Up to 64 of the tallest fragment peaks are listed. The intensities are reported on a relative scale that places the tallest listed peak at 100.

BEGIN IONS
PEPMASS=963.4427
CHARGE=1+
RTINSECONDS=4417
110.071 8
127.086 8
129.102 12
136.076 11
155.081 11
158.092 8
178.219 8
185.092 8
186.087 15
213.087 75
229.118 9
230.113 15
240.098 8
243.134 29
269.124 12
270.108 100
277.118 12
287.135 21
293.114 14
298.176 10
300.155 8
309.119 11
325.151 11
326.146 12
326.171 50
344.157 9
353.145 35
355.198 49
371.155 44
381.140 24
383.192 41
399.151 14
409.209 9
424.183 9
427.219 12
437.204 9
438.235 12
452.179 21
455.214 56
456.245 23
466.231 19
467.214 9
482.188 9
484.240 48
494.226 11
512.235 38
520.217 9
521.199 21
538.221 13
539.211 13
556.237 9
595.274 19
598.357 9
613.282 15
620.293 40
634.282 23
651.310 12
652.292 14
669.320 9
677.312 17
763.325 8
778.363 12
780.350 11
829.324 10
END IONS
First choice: NATGPDLEF
Confidence: 99%
PTMs: none | Calculated mass: 962.4345 Da | Bond coverage: 5 of 8 | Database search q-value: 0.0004 | Protein: WD repeat-containing protein 47 (WDR47, O94967) | Organism: Homo sapiens | Residues whose order the peaks leave open: N1-A2, P5-D6, E8-F9
Peak assignments: 620.293 is y5, 677.312 is y6, 778.363 is y7, 186.087 is b2, 287.135 is b3, 344.157 is b4, 556.237 is b6, 669.320 is b7, 277.118 is y2-H2O, 326.146 is b4-H2O, 424.183 is b5-NH3, 538.221 is b6-H2O, 539.211 is b6-NH3, 651.310 is b7-H2O, 652.292 is b7-NH3, 780.350 is b8-H2O, 158.092 is a2

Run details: Material from Homo sapiens was analysed. Recorded for this sample: extract: HLA-I bound peptides (immunoprecipitation). No protease was added before measurement. The mass spectrometer used was Orbitrap Fusion Lumos, with HCD as the fragmentation method.